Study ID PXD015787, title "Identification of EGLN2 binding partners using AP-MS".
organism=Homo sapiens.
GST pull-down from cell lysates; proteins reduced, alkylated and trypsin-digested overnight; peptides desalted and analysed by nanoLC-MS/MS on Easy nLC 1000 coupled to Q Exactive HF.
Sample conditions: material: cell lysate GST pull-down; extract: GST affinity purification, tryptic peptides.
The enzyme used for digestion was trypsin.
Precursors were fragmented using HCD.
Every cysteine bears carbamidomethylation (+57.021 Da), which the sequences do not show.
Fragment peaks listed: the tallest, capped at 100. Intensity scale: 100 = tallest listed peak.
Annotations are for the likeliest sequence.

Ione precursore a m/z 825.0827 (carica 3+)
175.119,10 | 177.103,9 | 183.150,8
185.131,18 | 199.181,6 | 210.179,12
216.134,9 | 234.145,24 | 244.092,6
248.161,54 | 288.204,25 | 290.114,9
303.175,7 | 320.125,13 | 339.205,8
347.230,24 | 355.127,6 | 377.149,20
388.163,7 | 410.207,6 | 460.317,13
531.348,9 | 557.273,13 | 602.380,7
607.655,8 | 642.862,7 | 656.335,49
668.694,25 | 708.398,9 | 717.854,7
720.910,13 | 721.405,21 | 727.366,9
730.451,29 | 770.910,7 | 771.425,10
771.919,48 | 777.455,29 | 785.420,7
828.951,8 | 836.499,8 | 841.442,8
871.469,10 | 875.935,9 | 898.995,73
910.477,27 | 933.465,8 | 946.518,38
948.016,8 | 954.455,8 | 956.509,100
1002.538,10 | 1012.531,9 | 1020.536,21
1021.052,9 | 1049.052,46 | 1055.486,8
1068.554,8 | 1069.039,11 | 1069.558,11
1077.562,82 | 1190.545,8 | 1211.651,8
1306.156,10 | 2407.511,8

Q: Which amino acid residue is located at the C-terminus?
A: The residue is lysine (K).

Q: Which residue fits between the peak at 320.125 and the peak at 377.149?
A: The difference is 57.024, which corresponds to glycine (G), residue mass 57.021.

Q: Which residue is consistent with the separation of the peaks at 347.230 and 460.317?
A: The match is leucine or isoleucine (L/I): gap 113.087, residue mass 113.084.

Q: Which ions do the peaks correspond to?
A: 244.092: int QD, 248.161: y2, 320.125: b3, 339.205: int PLQ, 347.230: y3, 377.149: b4, 460.317: y4, 531.348: y5, 602.380: y6, 642.862: y13²⁺, 720.910: y14²⁺, 730.451: y8, 777.455: y15²⁺, 898.995: y18²⁺, 946.518: y10, 956.509: y19²⁺, 1020.536: y20²⁺, 1049.052: y21²⁺, 1055.486: b22-NH3²⁺, 1068.554: y22-H2O²⁺, 1069.039: y22-NH3²⁺, 1077.562: y22²⁺

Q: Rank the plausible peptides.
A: DGFGGQDGGELRPLQSEGAAALVTK (99%)

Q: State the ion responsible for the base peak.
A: m/z 956.509 is identified as y19²⁺, representing the last 19 residues (DGGELRPLQSEGAAALVTK), charge 2+.